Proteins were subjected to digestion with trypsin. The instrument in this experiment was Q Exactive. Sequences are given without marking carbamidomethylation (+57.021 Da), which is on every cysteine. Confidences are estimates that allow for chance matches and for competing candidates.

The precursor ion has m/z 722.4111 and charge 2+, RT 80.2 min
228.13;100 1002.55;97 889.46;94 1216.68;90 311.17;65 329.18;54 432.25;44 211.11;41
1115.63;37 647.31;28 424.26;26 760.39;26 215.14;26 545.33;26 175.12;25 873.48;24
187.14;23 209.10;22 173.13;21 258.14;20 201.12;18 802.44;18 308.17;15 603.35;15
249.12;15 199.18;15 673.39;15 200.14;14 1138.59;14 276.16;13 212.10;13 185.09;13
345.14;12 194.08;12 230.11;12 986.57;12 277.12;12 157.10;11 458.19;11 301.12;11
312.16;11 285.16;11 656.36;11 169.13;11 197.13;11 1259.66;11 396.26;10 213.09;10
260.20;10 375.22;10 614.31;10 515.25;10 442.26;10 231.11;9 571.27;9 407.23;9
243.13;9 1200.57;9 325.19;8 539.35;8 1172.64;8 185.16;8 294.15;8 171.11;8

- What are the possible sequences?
  VQTIISEQLGVEK
Probability: 99%
Alternative assignments: nothing close

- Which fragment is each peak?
  157.10: internal GV
171.11: internal LG
173.13: internal IS-28
187.14: internal TI-28
197.13: internal TI-18
200.14: a2
201.12: internal IS
211.11: b2-17
212.10: internal QT-18
215.14: internal TI
228.13: b2
230.11: internal QT
258.14: y2-18
276.16: y2
311.17: b3-18
312.16: b3-17
329.18: b3
345.14: internal SEQ
375.22: y3
424.26: b4-18
432.25: y4
442.26: b4
545.33: y5
656.36: y6-17
673.39: y6
802.44: y7
889.46: y8
1002.55: y9
1115.63: y10
1216.68: y11